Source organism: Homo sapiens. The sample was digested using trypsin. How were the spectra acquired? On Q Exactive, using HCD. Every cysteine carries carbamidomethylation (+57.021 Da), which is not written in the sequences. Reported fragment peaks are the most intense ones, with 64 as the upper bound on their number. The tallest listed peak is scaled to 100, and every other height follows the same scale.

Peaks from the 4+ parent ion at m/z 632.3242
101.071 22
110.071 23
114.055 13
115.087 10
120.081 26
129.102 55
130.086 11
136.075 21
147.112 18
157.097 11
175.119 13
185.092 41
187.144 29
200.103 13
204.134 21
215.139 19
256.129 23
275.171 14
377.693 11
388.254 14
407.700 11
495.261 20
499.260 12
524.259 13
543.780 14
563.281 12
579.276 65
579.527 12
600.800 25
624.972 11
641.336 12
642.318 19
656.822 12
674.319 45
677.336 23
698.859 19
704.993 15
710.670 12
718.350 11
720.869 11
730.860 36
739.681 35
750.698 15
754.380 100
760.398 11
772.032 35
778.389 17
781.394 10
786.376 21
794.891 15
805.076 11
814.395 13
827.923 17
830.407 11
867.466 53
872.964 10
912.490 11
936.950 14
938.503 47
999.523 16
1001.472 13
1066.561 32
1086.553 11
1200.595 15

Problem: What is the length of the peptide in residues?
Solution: It has 24 residues.

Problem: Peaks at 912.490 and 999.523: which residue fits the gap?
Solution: The gap equals 87.033 and corresponds to serine (S), which has a residue mass of 87.032.

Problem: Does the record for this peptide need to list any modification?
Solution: Modified: yes (acetylation on the N-terminus and oxidation on M12).

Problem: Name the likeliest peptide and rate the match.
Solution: [Acetyl]-AAAVRQDLAQLM[Oxidation]NSSGSHKDLAGK (very high, 99%)

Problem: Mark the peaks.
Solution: immonium Q (101.071), immonium H (110.071), b1 (114.055), y1-H2O (129.102), y1-NH3 (130.086), y1 (147.112), a2 (157.097), b2 (185.092), internal-AQ (200.103), y2 (204.134), b3 (256.129), y3 (275.171), b7(2+) (377.693), y4 (388.254), internal-VRQD (499.260), y11(2+) (543.780), y12(2+) (600.800), y13-CH4SO(2+) (642.318), y13(2+) (674.319), y14-CH4SO(2+) (698.859), b13(2+) (720.869), y14(2+) (730.860), b7 (754.380), y22(3+) (781.394), y15-NH3(2+) (786.376), y15(2+) (794.891), y23(3+) (805.076), y16(2+) (830.407), b8 (867.466), y9 (912.490), b9 (938.503), y10 (999.523), b10 (1066.561), y11 (1086.553), y12 (1200.595)

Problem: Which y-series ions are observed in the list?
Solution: y1, y2, y3, y4, y9, y10, y11, y12, y13, y14, y15, y16, y22 and y23.

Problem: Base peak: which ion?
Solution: It is b7 at m/z 754.380: the first 7 residues (AAAVRQD), charge 1+.

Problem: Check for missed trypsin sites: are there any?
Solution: It contains 2, located after R5 and K19.

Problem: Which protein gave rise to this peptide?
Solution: COP9 signalosome complex subunit 4 (COPS4, Q9BT78), residues 2 to 25.